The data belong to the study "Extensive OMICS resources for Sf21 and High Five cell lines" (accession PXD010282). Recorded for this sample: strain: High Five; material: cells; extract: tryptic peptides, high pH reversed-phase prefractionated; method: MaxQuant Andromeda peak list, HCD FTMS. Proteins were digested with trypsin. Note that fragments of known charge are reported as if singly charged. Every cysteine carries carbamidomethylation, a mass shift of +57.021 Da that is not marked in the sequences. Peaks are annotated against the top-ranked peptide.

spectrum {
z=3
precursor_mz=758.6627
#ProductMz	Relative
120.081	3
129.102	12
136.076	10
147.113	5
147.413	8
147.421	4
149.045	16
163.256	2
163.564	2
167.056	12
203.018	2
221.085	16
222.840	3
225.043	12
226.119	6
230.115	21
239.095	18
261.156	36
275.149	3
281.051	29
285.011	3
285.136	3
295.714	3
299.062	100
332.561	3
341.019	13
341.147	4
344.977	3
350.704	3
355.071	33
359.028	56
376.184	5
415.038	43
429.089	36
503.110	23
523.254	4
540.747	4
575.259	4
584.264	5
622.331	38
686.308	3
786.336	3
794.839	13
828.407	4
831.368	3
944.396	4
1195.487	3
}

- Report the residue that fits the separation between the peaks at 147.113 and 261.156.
  Measured gap 114.043 versus residue mass 114.043: a match to asparagine (N).

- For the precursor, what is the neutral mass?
  That works out to 2272.966 Da: (m/z − 1.00728) × 3.

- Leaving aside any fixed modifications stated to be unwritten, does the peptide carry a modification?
  Yes. The peptide carries the following: deamidation on N16.

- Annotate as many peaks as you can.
  147.113 is y1; 261.156 is y2; 376.184 is y3; 523.254 is y4; 686.308 is y5; 944.396 is y7; 230.115 is b2; 828.407 is b7; 540.747 is b9²⁺; 584.264 is b10²⁺; 794.839 is b13²⁺; 129.102 is y1-H2O; 575.259 is b10-H2O²⁺; 786.336 is b13-NH3²⁺; 120.081 is imm. F; 136.076 is imm. Y

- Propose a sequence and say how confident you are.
  TQFHTVNHDSYEEYFN(deam)NK
Probability correct: 0.90
Alternative assignments: TQFHTVNHDSYEEYFNN(deam)K [0.05]

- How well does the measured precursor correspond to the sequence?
  m/z (calc) = 758.6627; error = +0.1 ppm.

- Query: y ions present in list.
  y1, y2, y3, y4, y5 and y7.

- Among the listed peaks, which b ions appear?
  b2, b7, b9, b10 and b13.

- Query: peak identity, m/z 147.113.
  For m/z 147.113, the assignment is y1: the last residue (K), charge 1+.